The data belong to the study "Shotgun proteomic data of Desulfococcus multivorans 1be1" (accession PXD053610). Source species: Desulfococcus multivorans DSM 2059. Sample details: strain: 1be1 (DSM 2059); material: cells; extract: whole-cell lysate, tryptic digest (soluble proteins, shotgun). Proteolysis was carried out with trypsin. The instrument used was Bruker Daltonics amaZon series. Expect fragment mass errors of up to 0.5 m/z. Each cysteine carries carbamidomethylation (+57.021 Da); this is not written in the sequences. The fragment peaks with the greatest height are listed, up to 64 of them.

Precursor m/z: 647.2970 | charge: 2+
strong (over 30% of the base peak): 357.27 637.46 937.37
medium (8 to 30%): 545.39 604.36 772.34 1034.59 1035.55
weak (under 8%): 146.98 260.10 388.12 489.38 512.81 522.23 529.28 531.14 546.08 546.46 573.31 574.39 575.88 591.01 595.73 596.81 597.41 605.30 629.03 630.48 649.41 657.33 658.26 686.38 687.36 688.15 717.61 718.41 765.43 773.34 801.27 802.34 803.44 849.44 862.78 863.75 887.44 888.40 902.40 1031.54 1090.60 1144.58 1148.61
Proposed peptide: MKFDDQGDPIK
Conf.: 0.99
Monoisotopic mass: 1292.6071 Da | Cleavages seen: 7 of 10 | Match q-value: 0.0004 | Organism: Desulfococcus multivorans | Neutral mass: 1292.579 Da
Marked peaks:
146.98 → y1
357.27 → y3
522.23 → b4
529.28 → y5
637.46 → b5
657.33 → y6
765.43 → b6
772.34 → y7
773.34 → y7 isotope
887.44 → y8
937.37 → b8
1034.59 → y9
1035.55 → y9 isotope
1144.58 → y10-H2O